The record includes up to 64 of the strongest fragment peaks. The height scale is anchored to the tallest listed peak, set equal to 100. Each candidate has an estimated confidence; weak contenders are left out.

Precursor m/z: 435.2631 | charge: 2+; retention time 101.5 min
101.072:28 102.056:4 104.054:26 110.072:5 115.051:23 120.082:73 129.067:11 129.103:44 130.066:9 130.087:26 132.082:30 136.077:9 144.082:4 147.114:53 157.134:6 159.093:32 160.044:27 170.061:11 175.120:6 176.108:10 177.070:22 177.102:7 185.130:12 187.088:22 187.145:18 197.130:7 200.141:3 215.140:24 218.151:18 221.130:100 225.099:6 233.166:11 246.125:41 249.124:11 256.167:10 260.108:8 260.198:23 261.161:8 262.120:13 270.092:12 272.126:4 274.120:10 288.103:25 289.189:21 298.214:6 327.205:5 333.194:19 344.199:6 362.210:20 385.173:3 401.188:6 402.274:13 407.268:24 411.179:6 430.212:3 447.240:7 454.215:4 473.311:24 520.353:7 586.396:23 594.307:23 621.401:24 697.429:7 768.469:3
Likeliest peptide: TFTIFLK
Estimated probability: 0.99
Chemical formula: C44H68N8O10
Calculated mass: 868.5058 Da
Intensity explained: 37%
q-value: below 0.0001
From protein: Mitochondrial 15S rRNA processing factor CCM1 (PPR7, A0A1D8PIL7)
Taxon: Candida albicans
Observed mass: 868.512 Da
Order not fixed by the main ion series: none
Peaks accounted for: 120.082 (imm F) | 129.103 (y1-H2O) | 130.087 (y1-NH3) | 147.114 (y1) | 221.130 (a2) | 249.124 (b2) | 260.198 (y2) | 344.199 (int(FTI-H2O)) | 362.210 (int(FTI)) | 407.268 (y3) | 520.353 (y4) | 621.401 (y5) | 768.469 (y6)

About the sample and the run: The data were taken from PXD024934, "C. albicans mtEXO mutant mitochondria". The sample was taken from Candida albicans. Digestion: trypsin. Mass spectrometer LTQ Orbitrap Elite, fragmentation HCD.